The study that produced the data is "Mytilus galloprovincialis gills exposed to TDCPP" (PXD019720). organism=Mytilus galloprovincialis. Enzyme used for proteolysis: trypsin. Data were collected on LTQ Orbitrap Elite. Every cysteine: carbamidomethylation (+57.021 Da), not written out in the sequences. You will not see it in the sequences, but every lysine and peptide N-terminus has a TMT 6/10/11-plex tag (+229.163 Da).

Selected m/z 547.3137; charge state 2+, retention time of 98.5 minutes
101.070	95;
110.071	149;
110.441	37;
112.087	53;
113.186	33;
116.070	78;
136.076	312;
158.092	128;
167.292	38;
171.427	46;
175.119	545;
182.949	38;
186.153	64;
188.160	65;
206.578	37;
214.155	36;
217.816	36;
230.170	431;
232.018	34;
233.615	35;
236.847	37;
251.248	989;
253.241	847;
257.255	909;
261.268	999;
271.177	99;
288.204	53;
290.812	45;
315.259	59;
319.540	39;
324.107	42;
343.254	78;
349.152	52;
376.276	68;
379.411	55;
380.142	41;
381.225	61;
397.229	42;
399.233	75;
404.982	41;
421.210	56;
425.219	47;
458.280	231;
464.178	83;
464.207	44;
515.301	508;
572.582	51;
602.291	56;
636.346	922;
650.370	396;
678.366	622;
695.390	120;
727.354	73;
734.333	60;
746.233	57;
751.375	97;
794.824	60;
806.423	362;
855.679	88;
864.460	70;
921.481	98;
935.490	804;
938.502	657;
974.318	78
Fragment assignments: 175.119 y1, 288.204 y2, 636.346 y5, 751.375 y6, 343.254 b1, 458.280 b2, 515.301 b3, 678.366 b4, 806.423 b5, 158.092 y1-NH3, 271.177 y2-NH3, 399.233 y3-NH3, 315.259 a1, 650.370 a4, 349.152 GYQ internal, 464.178 DGYQ internal, 101.070 Q immonium, 112.087 R-NH3 immonium, 136.076 Y immonium, 230.170 whole tag
Interpretation: LDGYQLR
Est. probability: 0.98
Modifications: only the fixed ones | Calculated monoisotopic mass: 1092.6130 Da | Share of listed intensity explained: 41% | Bonds covered: 6 of 6 | Species: Mytilus galloprovincialis